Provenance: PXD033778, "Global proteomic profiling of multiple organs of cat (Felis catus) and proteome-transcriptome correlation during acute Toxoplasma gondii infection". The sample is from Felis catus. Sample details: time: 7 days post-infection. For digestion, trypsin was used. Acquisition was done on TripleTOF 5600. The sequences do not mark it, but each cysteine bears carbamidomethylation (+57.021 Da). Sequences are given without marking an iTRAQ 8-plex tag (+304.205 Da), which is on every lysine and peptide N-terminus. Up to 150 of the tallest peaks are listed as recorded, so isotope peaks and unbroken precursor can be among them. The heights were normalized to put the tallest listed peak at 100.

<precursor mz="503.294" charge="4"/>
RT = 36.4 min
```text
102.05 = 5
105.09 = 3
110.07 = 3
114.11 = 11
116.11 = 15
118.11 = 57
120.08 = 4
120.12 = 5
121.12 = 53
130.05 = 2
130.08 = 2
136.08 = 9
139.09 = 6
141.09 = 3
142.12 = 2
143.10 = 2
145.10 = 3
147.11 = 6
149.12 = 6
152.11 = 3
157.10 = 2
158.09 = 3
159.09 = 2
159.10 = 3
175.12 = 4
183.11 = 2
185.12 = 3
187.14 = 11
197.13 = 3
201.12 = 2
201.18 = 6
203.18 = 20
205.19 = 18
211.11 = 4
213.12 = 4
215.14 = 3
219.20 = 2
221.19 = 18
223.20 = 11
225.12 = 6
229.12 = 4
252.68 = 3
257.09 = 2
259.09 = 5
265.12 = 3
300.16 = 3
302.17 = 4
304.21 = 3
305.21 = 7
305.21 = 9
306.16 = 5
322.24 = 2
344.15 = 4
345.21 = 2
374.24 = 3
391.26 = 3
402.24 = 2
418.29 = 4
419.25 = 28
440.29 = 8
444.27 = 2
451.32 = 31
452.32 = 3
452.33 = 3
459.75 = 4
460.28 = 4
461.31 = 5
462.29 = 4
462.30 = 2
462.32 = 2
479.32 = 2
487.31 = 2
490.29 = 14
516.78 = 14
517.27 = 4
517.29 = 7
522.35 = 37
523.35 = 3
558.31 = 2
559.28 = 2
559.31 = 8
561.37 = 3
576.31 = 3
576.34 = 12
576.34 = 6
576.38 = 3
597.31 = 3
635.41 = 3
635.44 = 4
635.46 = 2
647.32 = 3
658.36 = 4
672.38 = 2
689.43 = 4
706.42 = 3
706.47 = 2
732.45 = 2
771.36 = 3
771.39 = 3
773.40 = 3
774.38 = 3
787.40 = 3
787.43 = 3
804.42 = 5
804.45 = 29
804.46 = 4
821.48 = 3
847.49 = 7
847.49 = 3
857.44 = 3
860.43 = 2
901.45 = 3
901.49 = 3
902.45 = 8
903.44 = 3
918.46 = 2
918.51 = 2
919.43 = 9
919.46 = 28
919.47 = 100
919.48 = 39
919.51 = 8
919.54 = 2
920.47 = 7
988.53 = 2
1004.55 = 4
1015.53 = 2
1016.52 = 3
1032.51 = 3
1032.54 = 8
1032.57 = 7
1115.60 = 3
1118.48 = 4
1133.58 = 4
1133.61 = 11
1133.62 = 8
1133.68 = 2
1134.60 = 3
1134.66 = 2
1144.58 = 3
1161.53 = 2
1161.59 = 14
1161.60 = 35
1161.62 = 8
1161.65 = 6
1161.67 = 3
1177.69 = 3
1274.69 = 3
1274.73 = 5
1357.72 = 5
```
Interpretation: RDIDDLELTLAK 99%
Modified residues: only the fixed ones | Bond coverage: 11 of 11
Identified fragments: 451.32 is y1 +K, 522.35 is y2 +A, 635.44 is y3 +L, 461.31 is b1 +R, 576.34 is b2 +D, 689.43 is b3 +I, 345.21 is b3^2+, 804.45 is b4 +D, 919.48 is b5 +D, 1032.57 is b6 +L, 516.78 is b6^2+, 1161.60 is b7 +E, 1274.69 is b8 +L, 559.31 is b2-NH3, 672.38 is b3-NH3, 787.43 is b4-NH3, 901.45 is b5-H2O, 902.45 is b5-NH3, 1015.53 is b6-NH3, 1144.58 is b7-NH3, 1357.72 is b9-H2O, 1133.61 is a7, 344.15 is int(DID), 102.05 is E immonium, 114.11 is reporter ion, 116.11 is reporter ion, 118.11 is reporter ion, 120.12 is reporter ion, 121.12 is reporter ion, 452.32 is y1 M+1, 523.35 is y2 M+1